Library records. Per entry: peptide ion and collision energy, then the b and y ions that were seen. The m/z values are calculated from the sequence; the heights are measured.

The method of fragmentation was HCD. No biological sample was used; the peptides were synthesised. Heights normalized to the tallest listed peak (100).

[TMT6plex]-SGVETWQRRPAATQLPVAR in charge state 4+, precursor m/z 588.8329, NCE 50
175.119 | 100 y1
221.642 | 8 y4++
246.156 | 16 y2
317.202 | 14 b1
345.224 | 12 y3
374.224 | 45 b2
442.277 | 66 y4
473.292 | 40 b3
523.621 | 2 b12+++
555.361 | 15 y5
557.304 | 5 b13+++
587.314 | 6 b8++
599.990 | 4 b14+++
602.335 | 49 b4
665.365 | 4 b9++
683.420 | 6 y6
703.382 | 23 b5
749.410 | 3 b11++
784.468 | 7 y7
835.452 | 6 b13++
855.505 | 3 y8
889.462 | 8 b6
1017.520 | 6 b7
1023.595 | 17 y10

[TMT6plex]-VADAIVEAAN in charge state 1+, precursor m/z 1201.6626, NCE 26
329.239 | 16 b1
400.276 | 14 b2
404.178 | 2 y4
503.246 | 2 y5
515.303 | 67 b3
586.340 | 40 b4
699.424 | 100 b5
798.492 | 97 b6
927.535 | 93 b7
998.572 | 99 b8
1069.609 | 97 b9

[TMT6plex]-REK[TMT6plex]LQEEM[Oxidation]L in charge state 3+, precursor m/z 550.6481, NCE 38
132.102 | 64 y1
193.639 | 14 b1++
258.161 | 11 b2++
279.137 | 28 y2
436.790 | 14 b3++
493.332 | 31 b4++
515.314 | 33 b2
557.361 | 36 b5++
621.882 | 50 b6++
686.403 | 100 b7++
759.921 | 3 b8++

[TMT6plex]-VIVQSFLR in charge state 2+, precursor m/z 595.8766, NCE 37
175.119 | 100 y1
288.203 | 9 y2
329.239 | 64 b1
442.323 | 43 b2
522.303 | 10 y4
541.391 | 40 b3
650.362 | 11 y5
669.450 | 33 b4
749.430 | 22 y6
756.482 | 45 b5
862.515 | 32 y7
903.550 | 13 b6

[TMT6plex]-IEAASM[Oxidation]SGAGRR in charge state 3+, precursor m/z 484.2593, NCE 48
166.114 | 1 y2++
175.119 | 79 y1
194.624 | 2 y3++
230.143 | 5 y4++
258.654 | 28 y5++
302.170 | 14 y6++
331.220 | 2 y2
343.254 | 40 b1
388.242 | 4 y3
459.279 | 2 y4
472.297 | 100 b2
516.300 | 5 y5
543.334 | 86 b3
603.332 | 7 y6
614.371 | 40 b4
701.403 | 16 b5

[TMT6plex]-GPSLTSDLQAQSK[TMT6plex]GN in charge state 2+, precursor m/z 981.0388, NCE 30
287.192 | 31 b1
384.244 | 3 b2
471.276 | 17 b3
547.340 | 20 y3
584.361 | 31 b4
634.372 | 34 y4
685.408 | 29 b5
762.431 | 17 y5
772.440 | 11 b6
833.468 | 31 y6
837.947 | 9 y14++
886.501 | 51 b13++
887.467 | 100 b7
915.012 | 34 b14++
961.526 | 14 y7
1000.551 | 17 b8
1074.610 | 46 y8
1128.610 | 23 b9
1189.637 | 9 y9
1199.647 | 14 b10
1276.669 | 9 y10
1327.706 | 11 b11
1377.717 | 11 y11
1414.738 | 6 b12
1490.801 | 3 y12
1674.886 | 3 y14

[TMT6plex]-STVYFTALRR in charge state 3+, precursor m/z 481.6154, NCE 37
175.119 | 71 y1
222.656 | 1 y3++
258.174 | 5 y4++
308.698 | 10 y5++
317.202 | 7 b1
331.220 | 3 y2
382.232 | 10 y6++
418.250 | 51 b2
444.304 | 5 y3
463.764 | 9 y7++
513.298 | 4 y8++
515.341 | 12 y4
517.318 | 100 b3
563.822 | 7 y9++
616.389 | 14 y5
634.864 | 12 b9++
680.382 | 63 b4
763.457 | 9 y6
827.450 | 10 b5
926.521 | 6 y7
928.498 | 5 b6
999.535 | 2 b7

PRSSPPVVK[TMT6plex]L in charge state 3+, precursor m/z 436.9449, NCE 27
132.102 | 10 y1
263.143 | 68 b5++
294.718 | 1 y3++
311.669 | 100 b6++
361.203 | 19 b7++
410.737 | 6 b8++
428.225 | 21 b4
441.305 | 2 y6++
489.360 | 81 y2
525.278 | 7 b5
588.428 | 68 y3
589.366 | 15 b9++
687.497 | 12 y4
721.399 | 58 b7
784.549 | 5 y5

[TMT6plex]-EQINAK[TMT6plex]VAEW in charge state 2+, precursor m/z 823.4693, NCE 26
205.097 | 2 y1
359.213 | 14 b1
487.271 | 16 b2
571.850 | 25 b6++
600.355 | 12 b3
621.385 | 38 b7++
656.903 | 45 b8++
714.398 | 12 b4
721.424 | 100 b9++
785.435 | 9 b5
861.503 | 9 y5
932.540 | 7 y6
1046.583 | 17 y7
1159.667 | 9 y8
1287.726 | 11 y9

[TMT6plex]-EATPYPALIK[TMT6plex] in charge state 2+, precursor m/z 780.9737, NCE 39
359.213 | 85 b1
376.276 | 100 y1
385.771 | 5 y5++
430.250 | 92 b2
489.360 | 44 y2
531.298 | 95 b3
566.352 | 4 y8++
602.444 | 25 y3
628.350 | 3 b4
673.481 | 8 y4
770.534 | 78 y5
791.414 | 33 b5
888.466 | 2 b6
933.597 | 8 y6
959.504 | 11 b7
1030.650 | 29 y7
1072.588 | 9 b8
1131.698 | 4 y8
1185.672 | 4 b9
1202.735 | 3 y9

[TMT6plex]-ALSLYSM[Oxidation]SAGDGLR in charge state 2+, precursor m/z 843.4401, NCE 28
175.119 | 15 y1
288.203 | 2 y2
301.207 | 24 b1
345.224 | 100 y3
414.291 | 19 b2
460.251 | 1 y4
501.323 | 13 b3
517.273 | 3 y5
588.310 | 6 y6
614.407 | 14 b4
675.342 | 5 y7
777.471 | 15 b5
864.503 | 6 b6
909.409 | 5 y9
1011.538 | 2 b7
1072.473 | 4 y10
1169.607 | 2 b9
1185.557 | 2 y11
1272.589 | 4 y12
1341.656 | 13 b11
1385.673 | 2 y13
1511.761 | 2 b13

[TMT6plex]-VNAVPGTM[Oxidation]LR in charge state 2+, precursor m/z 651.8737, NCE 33
175.119 | 28 y1
288.203 | 6 y2
329.239 | 41 b1
443.282 | 16 b2
514.319 | 40 b3
593.308 | 1 y5
613.387 | 100 b4
690.360 | 18 y6
710.440 | 1 b5
767.461 | 4 b6
789.429 | 3 y7
860.466 | 4 y8
868.509 | 6 b7
974.509 | 11 y9
1015.544 | 2 b8
1128.628 | 1 b9

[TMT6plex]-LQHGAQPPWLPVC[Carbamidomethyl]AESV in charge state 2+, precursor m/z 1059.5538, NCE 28
205.118 | 1 y2
334.161 | 1 y3
343.254 | 2 b1
471.313 | 3 b2
565.229 | 10 y5
608.372 | 7 b3
622.841 | 16 b9++
665.393 | 8 b4
679.383 | 40 b10++
727.909 | 6 b11++
736.430 | 11 b5
761.350 | 64 y7
777.443 | 12 b12++
857.458 | 9 b13++
864.489 | 100 b6
874.434 | 14 y8
892.977 | 8 b14++
957.498 | 18 b15++
961.542 | 6 b7
1001.014 | 7 b16++
1058.594 | 1 b8
1157.566 | 3 y10
1244.674 | 19 b9
1254.619 | 34 y11
1357.758 | 68 b10
1553.879 | 5 b12